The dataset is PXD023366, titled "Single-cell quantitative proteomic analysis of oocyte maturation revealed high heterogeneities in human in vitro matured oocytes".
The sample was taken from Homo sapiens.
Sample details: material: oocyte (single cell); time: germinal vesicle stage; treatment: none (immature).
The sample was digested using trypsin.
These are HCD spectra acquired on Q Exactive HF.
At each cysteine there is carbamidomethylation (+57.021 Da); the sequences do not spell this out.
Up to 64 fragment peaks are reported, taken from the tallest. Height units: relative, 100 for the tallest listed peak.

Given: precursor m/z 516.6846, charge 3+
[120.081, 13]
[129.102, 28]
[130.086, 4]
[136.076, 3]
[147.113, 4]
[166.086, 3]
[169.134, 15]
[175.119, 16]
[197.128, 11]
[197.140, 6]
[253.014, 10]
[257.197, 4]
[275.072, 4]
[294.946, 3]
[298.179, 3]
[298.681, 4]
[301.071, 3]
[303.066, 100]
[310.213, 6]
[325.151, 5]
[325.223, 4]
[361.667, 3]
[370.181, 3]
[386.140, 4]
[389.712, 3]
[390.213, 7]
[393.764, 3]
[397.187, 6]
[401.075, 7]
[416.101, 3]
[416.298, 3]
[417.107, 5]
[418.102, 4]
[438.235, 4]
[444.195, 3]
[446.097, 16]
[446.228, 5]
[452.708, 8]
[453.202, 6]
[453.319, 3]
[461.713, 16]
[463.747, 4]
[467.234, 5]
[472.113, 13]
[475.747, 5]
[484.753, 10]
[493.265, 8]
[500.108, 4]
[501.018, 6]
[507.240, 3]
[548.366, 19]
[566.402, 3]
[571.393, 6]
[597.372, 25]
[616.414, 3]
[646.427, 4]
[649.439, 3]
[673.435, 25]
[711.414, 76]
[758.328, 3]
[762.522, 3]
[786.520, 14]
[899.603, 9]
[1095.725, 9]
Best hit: KKPVPVLLGSLLKR
Est. probability: 99%
Lower-ranked matches: none close
Molecular formula: C73H134N20O16 | Matched intensity: 25% | Bonds covered: 8 of 13 | Source protein: NACHT, LRR and PYD domains-containing protein 7 (NLRP7, Q8WX94) | Residues: 276-289
Matched peaks: 175.12 y1 +R | 416.30 y3 +LK | 616.41 y5 +SL | 673.44 y6 +G | 786.52 y7 +L | 393.76 y7 2+ | 899.60 y8 +L | 1095.73 y10 +PV | 548.37 y10 2+ | 646.43 y12 2+ +PV | 257.20 b2 +KK | 129.10 b2 2+ | 453.32 b4 +PV | 649.44 b6 +PV | 325.22 b6 2+ | 762.52 b7 +L | 310.21 int(PVL)